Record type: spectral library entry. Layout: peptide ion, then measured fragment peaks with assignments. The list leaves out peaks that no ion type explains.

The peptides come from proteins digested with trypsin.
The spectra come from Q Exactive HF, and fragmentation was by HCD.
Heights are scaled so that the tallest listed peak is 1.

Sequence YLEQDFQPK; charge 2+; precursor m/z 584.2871
120.081(0.022) <Imm-F>
129.102(0.029) <y1-18>
130.086(0.017) <y1-17>
136.076(0.940) <Imm-Y>
147.112(0.019) <y1>
215.138(0.022) <int LE-28>
226.155(0.030) <y2-18>
240.097(0.025) <int EQ-18>
243.134(0.052) <int LE>
244.165(0.343) <y2>
249.160(1.000) <a2>
258.108(0.032) <int EQ>
276.136(0.017) <int FQ>
277.155(0.253) <b2>
354.214(0.029) <y3-18>
355.197(0.077) <y3-17>
372.223(0.068) <y3>
391.160(0.028) <int QDF>
406.201(0.023) <b3>
519.296(0.115) <y4>
634.317(0.143) <y5>
745.352(0.094) <y6-17>
762.382(0.206) <y6>
873.406(0.067) <y7-18>
891.420(0.623) <y7>
1004.505(0.107) <y8>
Probability: 0.99

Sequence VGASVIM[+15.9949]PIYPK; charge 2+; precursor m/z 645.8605
129.102(0.619) <a2>
136.076(0.483) <Imm-Y>
147.113(0.196) <y1>
157.098(0.696) <b2>
187.108(0.120) <int SV>
228.134(0.390) <b3>
244.166(1.000) <y2>
258.146(0.126) <int ASV>
297.155(0.343) <b4-18>
315.167(0.350) <b4>
407.230(0.150) <y3>
471.264(0.135) <int IM[+15.9949]PI>
617.364(0.619) <y5>
764.401(0.566) <y6>
813.491(0.186) <y7-64>
877.487(0.836) <y7>
976.555(0.129) <y8>
1191.647(0.205) <y11>
Probability: 0.99

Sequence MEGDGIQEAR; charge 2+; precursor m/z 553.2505
102.056(0.294) <Imm-E>
104.053(0.297) <Imm-M>
175.119(0.279) <y1>
233.096(0.602) <a2>
246.157(0.274) <y2>
261.090(0.398) <b2>
503.260(0.281) <y4>
673.364(0.359) <y6>
845.407(1.000) <y8>
974.448(0.337) <y9>
Probability: 0.99

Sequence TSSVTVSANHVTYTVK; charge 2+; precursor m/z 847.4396
129.102(0.147) <y1-18>
147.112(0.567) <y1>
258.109(0.654) <b3-18>
276.117(0.106) <b3>
357.176(0.562) <b4-18>
375.185(0.097) <b4>
458.222(0.217) <b5-18>
476.235(0.153) <b5>
575.296(0.090) <b6>
611.340(0.117) <y5>
709.880(0.105) <y13(2+)>
753.395(0.179) <y14(2+)>
961.494(0.115) <y8>
1032.561(0.270) <y9>
1119.581(1.000) <y10>
1218.642(0.364) <y11>
1319.692(0.764) <y12>
Probability: 0.99